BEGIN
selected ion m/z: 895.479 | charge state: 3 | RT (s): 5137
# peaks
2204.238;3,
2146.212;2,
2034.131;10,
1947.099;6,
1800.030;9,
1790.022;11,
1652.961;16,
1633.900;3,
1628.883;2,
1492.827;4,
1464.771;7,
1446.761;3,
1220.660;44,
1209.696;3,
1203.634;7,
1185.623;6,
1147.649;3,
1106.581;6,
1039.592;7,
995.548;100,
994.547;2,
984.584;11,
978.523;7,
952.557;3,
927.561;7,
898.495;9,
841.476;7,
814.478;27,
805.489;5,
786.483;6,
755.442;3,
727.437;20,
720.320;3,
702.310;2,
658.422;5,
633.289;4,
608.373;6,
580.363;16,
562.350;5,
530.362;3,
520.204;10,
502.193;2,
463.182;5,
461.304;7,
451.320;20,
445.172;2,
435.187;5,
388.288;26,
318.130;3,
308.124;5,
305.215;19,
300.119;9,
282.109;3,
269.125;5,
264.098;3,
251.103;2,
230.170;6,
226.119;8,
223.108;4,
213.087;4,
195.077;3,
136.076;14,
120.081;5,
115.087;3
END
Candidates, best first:
#1 ETSYGLSFFK(+304.21)PQPGNFEK(+304.21) (0.99)
Modifications: a TMTpro tag on K10 and a TMTpro tag on K18; Formula: C113[13C]14H188N24[15N]4O35; Explained intensity: 75%; Cleavages seen: 13 of 17; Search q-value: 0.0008; Organism: Rattus norvegicus; Residues whose order the peaks leave open: E1-S3, G5-L6, P11-Q12
Ion assignments:
451.320	y(1)
580.363	y(2)
727.437	y(3)
841.476	y(4)
898.495	y(5)
995.548	y(6)
1220.660	y(8)
1652.961	y(9)
1800.030	y(10)
1947.099	y(11)
2034.131	y(12)
2204.238	y(14)
318.130	b(3)
1464.771	b(10)
562.350	y(2)-18
978.523	y(6)-17
1106.581	y(7)-17
1203.634	y(8)-17
213.087	b(2)-18
300.119	b(3)-18
463.182	b(4)-18
520.204	b(5)-18
633.289	b(6)-18
720.320	b(7)-18
1446.761	b(10)-18
223.108	SY-28 internal
226.119	PQ internal
251.103	SY internal
269.125	PGN internal
308.124	SYG internal
530.362	K(+304.21)P internal
658.422	K(+304.21)PQ internal
805.489	FK(+304.21)PQ internal
814.478	SFFK(+304.21) internal
120.081	immonium F
136.076	immonium Y
305.215	intact tag

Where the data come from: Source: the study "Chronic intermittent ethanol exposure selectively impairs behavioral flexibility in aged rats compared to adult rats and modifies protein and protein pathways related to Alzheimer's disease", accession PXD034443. Biological source: Rattus norvegicus. Conditions of this sample: material: hippocampus; time: young adult (8 weeks old at start); tmt mix: ethanol gavage and water gavage rats; fraction: 9. Protein digestion was performed with trypsin. Measurements were performed with Q Exactive HF as the instrument.